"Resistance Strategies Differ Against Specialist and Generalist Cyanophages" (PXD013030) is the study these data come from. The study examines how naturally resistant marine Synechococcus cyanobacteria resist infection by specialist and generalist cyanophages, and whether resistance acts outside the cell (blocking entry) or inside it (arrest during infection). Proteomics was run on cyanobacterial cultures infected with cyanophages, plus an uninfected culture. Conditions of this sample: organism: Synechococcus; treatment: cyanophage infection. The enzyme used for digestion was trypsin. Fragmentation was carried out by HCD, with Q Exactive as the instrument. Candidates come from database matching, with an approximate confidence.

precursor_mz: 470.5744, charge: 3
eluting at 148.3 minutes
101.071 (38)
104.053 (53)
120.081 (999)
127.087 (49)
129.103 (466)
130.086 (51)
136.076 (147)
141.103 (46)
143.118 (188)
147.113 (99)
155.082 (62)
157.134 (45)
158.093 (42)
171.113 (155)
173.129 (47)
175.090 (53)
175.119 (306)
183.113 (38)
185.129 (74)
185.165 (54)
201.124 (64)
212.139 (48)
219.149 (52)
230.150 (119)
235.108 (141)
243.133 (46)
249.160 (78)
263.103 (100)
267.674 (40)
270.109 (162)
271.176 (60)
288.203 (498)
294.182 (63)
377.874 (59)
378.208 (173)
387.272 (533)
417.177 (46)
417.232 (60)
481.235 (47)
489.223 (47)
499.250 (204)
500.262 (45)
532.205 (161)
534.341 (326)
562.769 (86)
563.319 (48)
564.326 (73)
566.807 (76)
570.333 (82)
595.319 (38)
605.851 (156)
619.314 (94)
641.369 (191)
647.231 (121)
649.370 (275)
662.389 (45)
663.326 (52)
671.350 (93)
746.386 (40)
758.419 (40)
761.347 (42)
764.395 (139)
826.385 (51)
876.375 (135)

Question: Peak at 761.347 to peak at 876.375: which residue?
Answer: It works out to 115.028, which fits aspartate (D) (residue mass 115.027).

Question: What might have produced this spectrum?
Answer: KTPGDFDDFVLR
Chance of being right: 99%

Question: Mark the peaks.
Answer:
y1	175.119
y2	288.203
y3	387.272
y4	534.341
y4(2+)	267.674
y5	649.370
y6	764.395
b2	230.150
b5	499.250
b7	761.347
b8	876.375
y1-17	158.093
y2-17	271.176
y6-18	746.386
b2-18	212.139
int. PG-28	127.087
int. PG	155.082
int. DF-28	235.108
int. DF	263.103
int. PGD	270.109
int. PGDF	417.177
int. PGDFD	532.205
int. PGDFDD	647.231
immonium F	120.081

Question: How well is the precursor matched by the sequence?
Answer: Using the theoretical m/z of 470.5735, one obtains an error of +1.9 ppm.

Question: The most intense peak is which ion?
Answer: Identity of m/z 120.081: immonium F - the immonium ion of phenylalanine.

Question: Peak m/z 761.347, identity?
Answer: Assignment for m/z 761.347: b7, i.e. the first 7 residues (KTPGDFD), charge 1+.